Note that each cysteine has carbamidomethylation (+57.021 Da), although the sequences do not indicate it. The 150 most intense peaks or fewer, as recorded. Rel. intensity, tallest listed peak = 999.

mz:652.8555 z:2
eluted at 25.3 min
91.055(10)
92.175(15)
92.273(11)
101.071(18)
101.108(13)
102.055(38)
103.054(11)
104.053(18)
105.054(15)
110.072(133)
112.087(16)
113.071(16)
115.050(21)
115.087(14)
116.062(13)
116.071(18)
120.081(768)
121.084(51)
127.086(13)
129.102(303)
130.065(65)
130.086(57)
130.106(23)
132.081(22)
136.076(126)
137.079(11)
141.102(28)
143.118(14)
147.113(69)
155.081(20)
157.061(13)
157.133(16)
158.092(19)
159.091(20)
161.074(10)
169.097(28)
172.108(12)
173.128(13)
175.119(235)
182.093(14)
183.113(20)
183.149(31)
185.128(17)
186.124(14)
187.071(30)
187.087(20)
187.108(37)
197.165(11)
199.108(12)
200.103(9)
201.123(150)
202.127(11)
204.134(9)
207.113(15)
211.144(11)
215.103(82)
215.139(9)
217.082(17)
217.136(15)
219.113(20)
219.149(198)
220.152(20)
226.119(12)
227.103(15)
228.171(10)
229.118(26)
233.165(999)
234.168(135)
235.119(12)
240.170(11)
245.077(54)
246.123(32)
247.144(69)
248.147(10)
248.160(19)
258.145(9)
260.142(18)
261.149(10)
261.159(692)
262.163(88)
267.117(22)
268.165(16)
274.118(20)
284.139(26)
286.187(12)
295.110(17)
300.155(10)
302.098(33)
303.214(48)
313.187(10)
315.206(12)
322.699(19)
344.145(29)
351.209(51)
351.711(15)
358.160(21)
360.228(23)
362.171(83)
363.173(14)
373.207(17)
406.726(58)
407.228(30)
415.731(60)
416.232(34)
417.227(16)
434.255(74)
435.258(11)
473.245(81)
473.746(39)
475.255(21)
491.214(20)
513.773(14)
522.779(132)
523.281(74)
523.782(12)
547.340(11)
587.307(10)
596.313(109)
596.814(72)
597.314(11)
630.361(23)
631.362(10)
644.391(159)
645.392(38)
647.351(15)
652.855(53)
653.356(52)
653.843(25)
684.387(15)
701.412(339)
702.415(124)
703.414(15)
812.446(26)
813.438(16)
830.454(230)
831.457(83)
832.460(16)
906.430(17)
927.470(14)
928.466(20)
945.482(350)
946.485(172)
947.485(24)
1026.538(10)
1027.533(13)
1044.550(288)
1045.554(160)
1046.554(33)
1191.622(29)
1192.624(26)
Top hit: IFVDEGPIMKR, 99%
Modified residues: none; Molecular formula: C59H97N15O16S; Intensity explained: 79%; Bond coverage: 10 of 10; Protein: Large ribosomal subunit protein uL22 (rplV, B6EPT0); Protein positions: 74-84; Neutral mass: 1303.696 Da
Explained peaks:
| m/z | ion |
|---|---|
| 175.119 | y1 +R |
| 303.214 | y2 +K |
| 434.255 | y3 +M |
| 547.340 | y4 +I |
| 644.391 | y5 +P |
| 322.699 | y5^2 |
| 701.412 | y6 +G |
| 351.209 | y6^2 |
| 830.454 | y7 +E |
| 415.731 | y7^2 |
| 945.482 | y8 +D |
| 473.245 | y8^2 |
| 1044.550 | y9 +V |
| 522.779 | y9^2 |
| 1191.622 | y10 +F |
| 596.313 | y10^2 |
| 261.159 | b2 +IF |
| 360.228 | b3 +V |
| 475.255 | b4 +D |
| 158.092 | y1-17 |
| 286.187 | y2-17 |
| 417.227 | y3-17 |
| 684.387 | y6-17 |
| 812.446 | y7-18 |
| 406.726 | y7-18^2 |
| 927.470 | y8-18 |
| 1026.538 | y9-18 |
| 1027.533 | y9-17 |
| 513.773 | y9-18^2 |
| 587.307 | y10-18^2 |
| 233.165 | a2 |
| 652.855 | prec^2 |
| 127.086 | internal-GP-28 |
| 155.081 | internal-GP |
| 183.149 | internal-PI-28 |
| 187.071 | internal-EG |
| 187.108 | internal-VD-28 |
| 211.144 | internal-PI |
| 215.103 | internal-VD |
| 217.082 | internal-DE-28 |
| 219.149 | internal-FV-28 |
| 245.077 | internal-DE |
| 247.144 | internal-FV |
| 260.142 | internal-MK |
| 268.165 | internal-GPI |
| 302.098 | internal-DEG |
| 344.145 | internal-VDE |
| 362.171 | internal-FVD |
| 491.214 | internal-FVDE |
| 101.108 | immonium K |
| 102.055 | immonium E |
| 104.053 | immonium M |
| 112.087 | immonium R-17 |
| 120.081 | immonium F |
| 121.084 | immonium F 13C |
| 220.152 | internal-FV-28 13C |
| 234.168 | a2 13C |
| 248.147 | internal-FV 13C |
| 262.163 | b2 13C |
| 351.711 | y6^2 13C |
| 363.173 | internal-FVD 13C |
| 407.228 | y7-18^2 13C |
| 416.232 | y7^2 13C |
| 435.258 | y3 13C |
| 473.746 | y8^2 13C |
| 523.281 | y9^2 13C |
| 523.782 | y9^2 13C2 |
| 596.814 | y10^2 13C |
| 597.314 | y10^2 13C2 |
| 645.392 | y5 13C |
| 653.356 | prec^2 13C |
| 702.415 | y6 13C |
| 703.414 | y6 13C2 |
| 831.457 | y7 13C |
| 832.460 | y7 13C2 |
| 946.485 | y8 13C |
| 947.485 | y8 13C2 |
| 1045.554 | y9 13C |
| 1046.554 | y9 13C2 |
| 1192.624 | y10 13C |

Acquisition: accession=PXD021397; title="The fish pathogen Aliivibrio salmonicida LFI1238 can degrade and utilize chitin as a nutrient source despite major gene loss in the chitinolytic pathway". Sample source (organism): Aliivibrio salmonicida LFI1238. Proteolytic enzyme: trypsin. Peptides were fragmented with HCD and the spectra were recorded on Q Exactive.